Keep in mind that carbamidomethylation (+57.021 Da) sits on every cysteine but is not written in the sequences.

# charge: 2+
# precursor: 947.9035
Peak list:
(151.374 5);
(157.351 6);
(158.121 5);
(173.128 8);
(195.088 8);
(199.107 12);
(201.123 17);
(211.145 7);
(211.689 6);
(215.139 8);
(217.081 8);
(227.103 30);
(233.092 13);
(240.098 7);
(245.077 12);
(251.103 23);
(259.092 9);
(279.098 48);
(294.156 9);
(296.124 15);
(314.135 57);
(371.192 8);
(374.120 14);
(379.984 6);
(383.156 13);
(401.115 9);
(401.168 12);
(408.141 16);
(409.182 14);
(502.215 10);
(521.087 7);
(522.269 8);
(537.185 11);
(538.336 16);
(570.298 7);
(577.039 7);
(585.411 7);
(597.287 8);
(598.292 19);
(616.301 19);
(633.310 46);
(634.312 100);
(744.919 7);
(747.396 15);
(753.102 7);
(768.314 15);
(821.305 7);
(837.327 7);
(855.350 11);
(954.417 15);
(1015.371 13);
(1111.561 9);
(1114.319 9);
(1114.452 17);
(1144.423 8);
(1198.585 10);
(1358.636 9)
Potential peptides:
- YDEECSSEELDHGVLL (0.90)
Modified residues: only the fixed ones
Chemical formula: C79H119N19O33S
Monoisotopic mass: 1893.7938 Da
Precursor mass error: -0.7 ppm
Matched intensity: 17%
Bonds covered: 6 of 15
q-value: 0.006
Taxon: Caenorhabditis elegans
Neutral mass: 1893.792 Da
Order taken from the database: Y1-D2, S7-D11, H12-L16
Ion assignments:
a2 251.103
b2 279.098
b3 408.141
b4 537.185
y5 538.336
y10 1111.561
y11 1198.585
y12 1358.636

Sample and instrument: Species of origin: Caenorhabditis elegans. Meiotic nuclei isolated from young adults; anti-HA immunoprecipitation of SYP-4::HA, SDS-PAGE, in-gel trypsin or chymotrypsin digestion; nanoLC C18 (HSS T3) coupled to Orbitrap Fusion Lumos, positive mode, data-dependent MS/MS; Mascot search with phospho (STY). Experimental condition: strain: syp-4::ha(ie29); gfp::cosa-1(meIs8); genotype: HA-tagged SYP-4, GFP-tagged COSA-1; material: meiotic nuclei from germline; time: young adult (48 hours after L1); medium: peptone-enriched nematode growth medium with E. coli OP50; treatment: bait: anti-HA antibody (SYP-4::HA); extract: anti-HA immunoprecipitation, in-gel digestion. Proteolytic enzyme: chymotrypsin.